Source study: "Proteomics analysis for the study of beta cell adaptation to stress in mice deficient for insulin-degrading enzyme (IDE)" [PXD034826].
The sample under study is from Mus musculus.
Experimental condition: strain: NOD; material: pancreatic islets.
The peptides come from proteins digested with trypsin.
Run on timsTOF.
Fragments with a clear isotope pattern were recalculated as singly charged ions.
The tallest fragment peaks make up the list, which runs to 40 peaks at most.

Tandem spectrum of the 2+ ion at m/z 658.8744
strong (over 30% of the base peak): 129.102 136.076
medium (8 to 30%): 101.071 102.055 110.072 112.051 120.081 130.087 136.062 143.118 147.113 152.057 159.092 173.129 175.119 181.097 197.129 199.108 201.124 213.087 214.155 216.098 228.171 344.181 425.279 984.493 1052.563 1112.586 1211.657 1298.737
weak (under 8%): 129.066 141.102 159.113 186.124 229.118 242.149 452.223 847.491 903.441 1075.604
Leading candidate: QIDLSTVD[+57.0215]LKK, outside chance; or QIDLSTVDLK[+57.0215]K, outside chance
Localization is not certain.
Precursor neutral mass: 1315.734 Da
Annotation, assuming the first: [(101.071, "a1"), (129.102, "y1-H2O"), (130.087, "y1-NH3"), (147.113, "y1"), (214.155, "a2"), (242.149, "b2"), (847.491, "y7"), (1075.604, "y9")]